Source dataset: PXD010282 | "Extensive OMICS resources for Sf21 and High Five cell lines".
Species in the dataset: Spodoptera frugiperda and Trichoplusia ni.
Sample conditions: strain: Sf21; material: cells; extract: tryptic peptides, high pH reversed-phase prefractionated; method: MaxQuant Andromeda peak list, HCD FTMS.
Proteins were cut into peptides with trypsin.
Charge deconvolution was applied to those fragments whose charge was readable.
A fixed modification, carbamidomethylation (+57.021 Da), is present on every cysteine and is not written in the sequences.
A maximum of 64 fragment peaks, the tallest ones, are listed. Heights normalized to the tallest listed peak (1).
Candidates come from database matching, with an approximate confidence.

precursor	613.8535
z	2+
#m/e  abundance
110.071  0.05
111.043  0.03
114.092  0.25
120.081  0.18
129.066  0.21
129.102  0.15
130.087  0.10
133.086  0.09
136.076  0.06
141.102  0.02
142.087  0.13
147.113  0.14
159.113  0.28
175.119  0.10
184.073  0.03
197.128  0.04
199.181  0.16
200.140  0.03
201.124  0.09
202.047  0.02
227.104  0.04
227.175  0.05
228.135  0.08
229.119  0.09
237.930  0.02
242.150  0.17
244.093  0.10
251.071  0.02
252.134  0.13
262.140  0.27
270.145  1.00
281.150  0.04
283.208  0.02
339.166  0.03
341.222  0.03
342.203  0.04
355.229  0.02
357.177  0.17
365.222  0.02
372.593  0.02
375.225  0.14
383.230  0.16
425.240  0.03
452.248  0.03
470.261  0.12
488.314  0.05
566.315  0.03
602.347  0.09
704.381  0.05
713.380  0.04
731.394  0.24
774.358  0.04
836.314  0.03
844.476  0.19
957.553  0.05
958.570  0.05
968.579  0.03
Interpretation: [+27.9949]-IQILENILDK 45%; else [+27.9949]-IQLIENLLDK 45%
Neutral mass: 1225.692 Da
Interpreted peaks (best match): a1 = 114.092; y1-H2O = 129.102; y1-NH3 = 130.087; b1 = 142.087; y1 = 147.113; internal IL-CO = 199.181; internal NI-CO = 200.140; internal LD-CO = 201.124; internal IL = 227.175; internal NI = 228.135; internal LD = 229.119; a2 = 242.150; internal EN = 244.093; b2-H2O = 252.134; y2 = 262.140; b2 = 270.145; internal LEN-H2O = 339.166; internal NIL = 341.222; internal ILD = 342.203; internal LEN = 357.177; b3-H2O = 365.222; y3 = 375.225; b3 = 383.230; internal ILEN = 470.261; y4 = 488.314; y5 = 602.347; y6-H2O = 713.380; y6 = 731.394; y7 = 844.476; y8 = 957.553